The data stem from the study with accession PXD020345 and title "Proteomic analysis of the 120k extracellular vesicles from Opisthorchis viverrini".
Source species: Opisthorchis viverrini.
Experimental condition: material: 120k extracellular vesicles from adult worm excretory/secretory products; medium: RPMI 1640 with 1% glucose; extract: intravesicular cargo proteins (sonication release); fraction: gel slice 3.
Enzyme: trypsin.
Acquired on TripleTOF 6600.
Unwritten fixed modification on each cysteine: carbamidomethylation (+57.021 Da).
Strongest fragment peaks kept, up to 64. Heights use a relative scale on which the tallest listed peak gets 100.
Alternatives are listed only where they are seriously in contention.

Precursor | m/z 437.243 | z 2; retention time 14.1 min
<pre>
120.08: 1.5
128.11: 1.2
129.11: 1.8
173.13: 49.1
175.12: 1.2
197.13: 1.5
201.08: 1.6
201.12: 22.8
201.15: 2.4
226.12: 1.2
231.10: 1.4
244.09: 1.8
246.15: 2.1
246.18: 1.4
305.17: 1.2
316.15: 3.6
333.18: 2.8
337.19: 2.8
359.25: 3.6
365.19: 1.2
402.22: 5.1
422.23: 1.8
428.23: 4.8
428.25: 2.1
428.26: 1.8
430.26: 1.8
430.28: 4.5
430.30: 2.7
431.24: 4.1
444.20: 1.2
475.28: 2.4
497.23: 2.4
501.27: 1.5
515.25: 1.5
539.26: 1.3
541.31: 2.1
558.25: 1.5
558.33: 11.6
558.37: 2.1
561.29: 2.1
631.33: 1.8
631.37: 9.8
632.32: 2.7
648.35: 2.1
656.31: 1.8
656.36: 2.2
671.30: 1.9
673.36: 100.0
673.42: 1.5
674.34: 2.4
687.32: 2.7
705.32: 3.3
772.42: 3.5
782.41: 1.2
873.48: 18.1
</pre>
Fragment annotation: 173.13 -> a2; 175.12 -> y1; 201.12 -> b2; 244.09 -> int. DQ; 246.15 -> y2; 316.15 -> b3; 337.19 -> y6++; 359.25 -> y3; 428.23 -> precursor-H2O++; 430.28 -> y4; 444.20 -> b4; 497.23 -> b5-H2O; 515.25 -> b5; 541.31 -> y5-NH3; 558.33 -> y5; 656.36 -> y6-NH3; 673.36 -> y6; 772.42 -> y7; 873.48 -> precursor
Call: TVDQALAR
Assignment confidence: 0.99
Matched intensity: 75% | Bond coverage: 7 of 7 | Neutral mass: 872.471 Da | Residues whose order the peaks leave open: none